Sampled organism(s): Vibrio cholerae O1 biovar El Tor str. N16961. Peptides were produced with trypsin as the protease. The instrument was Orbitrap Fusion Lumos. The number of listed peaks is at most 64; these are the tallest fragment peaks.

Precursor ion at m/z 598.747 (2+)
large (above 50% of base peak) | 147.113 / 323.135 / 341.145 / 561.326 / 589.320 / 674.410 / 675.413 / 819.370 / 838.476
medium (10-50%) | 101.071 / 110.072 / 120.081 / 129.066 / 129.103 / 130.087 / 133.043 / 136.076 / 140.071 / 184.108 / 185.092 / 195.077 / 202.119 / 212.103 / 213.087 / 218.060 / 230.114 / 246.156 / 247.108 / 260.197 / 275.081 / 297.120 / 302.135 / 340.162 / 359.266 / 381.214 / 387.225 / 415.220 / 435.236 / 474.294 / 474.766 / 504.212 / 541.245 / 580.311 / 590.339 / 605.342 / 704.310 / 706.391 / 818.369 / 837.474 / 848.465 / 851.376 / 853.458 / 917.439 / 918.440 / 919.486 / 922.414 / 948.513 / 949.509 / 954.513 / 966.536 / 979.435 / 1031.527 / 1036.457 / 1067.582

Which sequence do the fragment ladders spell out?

In neutral form, the 2+ precursor at m/z 598.747 has a mass of 1195.479 Da.

The y ions, taken from the C-terminus, build up from water plus a proton (19.018):
y1 147.113: +128.095 = K
y3 381.214: +234.101 = a gap, perhaps A + Y, or F + S, or H + P
y4 541.245: +160.031 = C(+57.02)
y5 704.310: +163.065 = Y
y6 851.376: +147.066 = F
y7 922.414: +71.038 = A
y8 979.435: +57.021 = G
y9 1036.457: +57.022 = G
From the final y ion to the full peptide (MH+): 160.03 = C(+57.02)

The b series is read from the N-terminus and starts from a proton (1.007):
b2 218.060: +217.053 = a gap, perhaps C(+57.02) + G
b3 275.081: +57.021 = G

The steps fix C[Carbamidomethyl]GGAFYC[Carbamidomethyl][234.101 Da]K, where a mass stands for residues that they leave open.

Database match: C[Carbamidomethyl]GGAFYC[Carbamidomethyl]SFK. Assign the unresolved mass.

Gap 234.101 -> SF (234.100)
Its calculated mass is 1195.479 Da, and the precursor gives 1195.479.

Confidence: 99%
Peak identities:
147.113	y1
851.376	y6
130.087	y1-17
275.081	b3
129.103	y1-18
704.310	y5
1036.457	y9
979.435	y8
136.076	imm Y
541.245	y4
120.081	imm F
133.043	a1
218.060	b2
381.214	y3
922.414	y7
Looks chimeric with: GASEFTGIPYR/2 at m/z 599.30, with b2 129.066, y3 435.236, y5 605.342, y6 706.391, y7 853.458